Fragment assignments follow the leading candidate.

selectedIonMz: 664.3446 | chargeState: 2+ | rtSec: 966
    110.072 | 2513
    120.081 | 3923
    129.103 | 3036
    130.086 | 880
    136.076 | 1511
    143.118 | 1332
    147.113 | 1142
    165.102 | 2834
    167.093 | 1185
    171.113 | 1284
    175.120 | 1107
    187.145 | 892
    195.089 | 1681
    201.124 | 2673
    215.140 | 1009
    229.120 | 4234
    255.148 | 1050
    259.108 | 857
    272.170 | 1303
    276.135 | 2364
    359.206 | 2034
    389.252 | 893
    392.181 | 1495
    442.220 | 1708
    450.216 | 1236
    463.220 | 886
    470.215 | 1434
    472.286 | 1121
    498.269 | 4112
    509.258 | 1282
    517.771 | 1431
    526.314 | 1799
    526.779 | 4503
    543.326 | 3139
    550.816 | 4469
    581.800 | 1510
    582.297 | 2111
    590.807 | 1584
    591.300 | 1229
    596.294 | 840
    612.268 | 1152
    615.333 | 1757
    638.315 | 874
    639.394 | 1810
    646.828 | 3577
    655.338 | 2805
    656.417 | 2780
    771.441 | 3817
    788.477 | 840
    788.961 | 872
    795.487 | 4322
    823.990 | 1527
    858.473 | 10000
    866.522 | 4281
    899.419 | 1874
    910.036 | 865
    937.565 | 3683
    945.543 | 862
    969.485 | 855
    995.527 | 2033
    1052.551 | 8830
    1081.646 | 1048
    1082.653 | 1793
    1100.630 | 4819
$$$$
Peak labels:
175.12  y1
272.17  y2
359.21  y3
472.29  y4
543.33  y5
656.42  y6
771.44  y7
858.47  y8
995.53  y9
498.27  y9++
1052.55  y10
526.78  y10++
590.81  y11++
276.14  b2
470.22  b4
969.49  b9
255.15  y2-NH3
639.39  y6-NH3
517.77  y10-H2O++
581.80  y11-H2O++
582.30  y11-NH3++
259.11  b2-NH3
442.22  a4
655.34  parent-H2O++
167.09  int(GH-CO)
195.09  int(GH)
201.12  int(LS)
229.12  int(DI)
110.07  immonium H
120.08  immonium F
Putative IDs:
* FQGHSDIALSPR, confident, 99%
Modifications: none; Theoretical neutral mass: 1326.6680 Da; Mass error: +5.0 ppm; Explained intensity: 56%; Backbone bonds with an ion: 11 of 11; Precursor neutral mass: 1326.675 Da; Stretches of unproven order: none

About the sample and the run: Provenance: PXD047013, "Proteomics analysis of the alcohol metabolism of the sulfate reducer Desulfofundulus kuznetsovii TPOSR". The sample is from Desulfofundulus sp. TPOSR. Cell pellets sonicated in Tris-HCl, reduced (DTT), denatured (urea), alkylated (acrylamide), protein aggregation capture on magnetic beads, trypsin digestion, C8 cleanup; nanoLC C18 50 min gradient, Orbitrap Exploris 480 MS/MS, label-free quantification. Conditions of this sample: strain: TPOSR (DSM 110707); genome: GCF_011393055.1; material: cells; treatment: lactate (20 mM) as electron donor; time: mid-exponential phase. Peptides were produced with trypsin as the protease. Acquisition details: instrument Orbitrap Exploris 480, fragmentation HCD.